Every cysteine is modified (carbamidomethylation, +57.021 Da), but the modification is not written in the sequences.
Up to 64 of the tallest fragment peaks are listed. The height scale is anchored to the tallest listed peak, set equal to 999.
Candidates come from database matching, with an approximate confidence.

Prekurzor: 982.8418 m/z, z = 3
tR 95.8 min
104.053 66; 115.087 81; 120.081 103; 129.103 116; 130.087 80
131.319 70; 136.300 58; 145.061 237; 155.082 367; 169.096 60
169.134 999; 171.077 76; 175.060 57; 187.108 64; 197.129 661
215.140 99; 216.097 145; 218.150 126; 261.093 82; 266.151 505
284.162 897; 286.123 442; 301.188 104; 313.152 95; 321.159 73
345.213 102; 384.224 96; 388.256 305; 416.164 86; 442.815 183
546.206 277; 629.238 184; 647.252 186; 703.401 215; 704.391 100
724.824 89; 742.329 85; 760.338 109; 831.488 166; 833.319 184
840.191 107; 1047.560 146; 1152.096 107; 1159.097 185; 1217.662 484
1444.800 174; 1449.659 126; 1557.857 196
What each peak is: 218.150 is y2 | 388.256 is y4 | 703.401 is y7 | 831.488 is y8 | 1047.560 is y10 | 1217.662 is y12 | 1444.800 is y14 | 1557.857 is y15 | 1159.097 is y22^2 | 145.061 is b2 | 216.097 is b3 | 313.152 is b4 | 129.103 is y1-H2O | 130.087 is y1-NH3 | 266.151 is int PVS-H2O | 284.162 is int PVS | 286.123 is int MPG | 546.206 is int PGMME | 647.252 is int PGMMET | 104.053 is imm(M)
Shortlist:
- SGAPVSMPGMMETILNLGLTDKSVEGLAK: 90%
Modified residues: none | Calculated monoisotopic mass: 2945.4912 Da | Matched intensity: 53% | Neutral mass: 2945.504 Da

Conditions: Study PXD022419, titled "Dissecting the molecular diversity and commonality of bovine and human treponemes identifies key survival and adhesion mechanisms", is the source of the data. Sample conditions: organism: Treponema sp. T19; material: cell pellet. The protease here was trypsin. Run on Q Exactive.